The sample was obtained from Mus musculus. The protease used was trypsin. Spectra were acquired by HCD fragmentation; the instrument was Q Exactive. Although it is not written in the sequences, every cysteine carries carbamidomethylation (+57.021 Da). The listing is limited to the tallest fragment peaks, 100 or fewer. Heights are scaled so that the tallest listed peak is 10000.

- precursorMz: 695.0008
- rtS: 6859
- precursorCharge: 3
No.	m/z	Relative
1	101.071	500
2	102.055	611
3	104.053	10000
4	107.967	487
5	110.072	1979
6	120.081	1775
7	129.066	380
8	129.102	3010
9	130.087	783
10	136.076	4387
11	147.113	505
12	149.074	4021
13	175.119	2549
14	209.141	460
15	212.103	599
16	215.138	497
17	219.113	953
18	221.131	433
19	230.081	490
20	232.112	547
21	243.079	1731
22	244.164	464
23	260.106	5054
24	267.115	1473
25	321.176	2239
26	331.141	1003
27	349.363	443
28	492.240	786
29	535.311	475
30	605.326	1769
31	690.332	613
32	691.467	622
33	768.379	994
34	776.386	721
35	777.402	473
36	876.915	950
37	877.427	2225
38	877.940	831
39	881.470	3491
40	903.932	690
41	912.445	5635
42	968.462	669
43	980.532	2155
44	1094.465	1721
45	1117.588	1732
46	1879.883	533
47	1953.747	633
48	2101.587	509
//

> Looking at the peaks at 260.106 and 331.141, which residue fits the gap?
Between the peaks lies a gap of 71.035, matching alanine (A), for which the residue mass is 71.037.

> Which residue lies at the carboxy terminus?
Arginine [R].

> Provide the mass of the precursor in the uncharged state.
2081.981 Da, found by subtracting 1.00728 from the m/z and multiplying the difference by 3.

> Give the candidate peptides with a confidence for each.
  MQASNGETFHVLYLTTDR [99%]

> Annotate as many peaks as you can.
y1: 175.119
y4: 492.240
y5: 605.326
y6: 768.379
y7: 881.470
y8: 980.532
y9: 1117.588
y13^2: 776.386
y15^2: 876.915
y16^2: 912.445
b2: 260.106
b3: 331.141
y16-17^2: 903.932
b2-17: 243.079
a2: 232.112
internal-LT: 215.138
immonium Q: 101.071
immonium E: 102.055
immonium M: 104.053
immonium H: 110.072
immonium F: 120.081
immonium Y: 136.076